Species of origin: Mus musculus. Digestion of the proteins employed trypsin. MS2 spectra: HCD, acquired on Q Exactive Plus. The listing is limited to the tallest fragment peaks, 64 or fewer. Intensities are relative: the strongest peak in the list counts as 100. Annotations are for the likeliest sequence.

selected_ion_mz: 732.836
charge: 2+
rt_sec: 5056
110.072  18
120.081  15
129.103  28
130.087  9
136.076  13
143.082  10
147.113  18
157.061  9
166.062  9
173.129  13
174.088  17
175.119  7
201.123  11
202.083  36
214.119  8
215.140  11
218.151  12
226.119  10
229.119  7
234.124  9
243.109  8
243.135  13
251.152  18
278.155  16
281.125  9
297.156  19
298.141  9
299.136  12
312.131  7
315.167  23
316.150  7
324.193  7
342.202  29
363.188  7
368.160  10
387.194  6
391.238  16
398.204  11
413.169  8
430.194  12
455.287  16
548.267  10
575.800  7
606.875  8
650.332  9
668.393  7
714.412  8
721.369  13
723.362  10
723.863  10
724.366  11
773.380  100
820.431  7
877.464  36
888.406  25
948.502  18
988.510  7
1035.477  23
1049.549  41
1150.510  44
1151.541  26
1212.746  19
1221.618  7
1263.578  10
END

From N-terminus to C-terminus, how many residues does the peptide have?
13 residues.

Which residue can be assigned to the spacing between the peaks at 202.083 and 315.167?
The gap amounts to 113.084; the matching residue is leucine or isoleucine (L/I) at residue mass 113.084.

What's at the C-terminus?
Lysine (K)

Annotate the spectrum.
147.113 -> y1; 218.151 -> y2; 548.267 -> y5; 773.380 -> y7; 387.194 -> y7^2; 888.406 -> y8; 1035.477 -> y9; 1150.510 -> y10; 1263.578 -> y11; 202.083 -> b2; 315.167 -> b3; 430.194 -> b4; 129.103 -> y1-H2O; 130.087 -> y1-NH3; 201.123 -> y2-NH3; 297.156 -> b3-H2O; 298.141 -> b3-NH3; 413.169 -> b4-NH3; 174.088 -> a2; 226.119 -> internal PQ; 229.119 -> internal LD; 316.150 -> internal SLD; 120.081 -> imm. F

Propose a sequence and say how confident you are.
NSLDFDPQSDQAK
How sure: 99%

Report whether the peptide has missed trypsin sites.
Count: 0.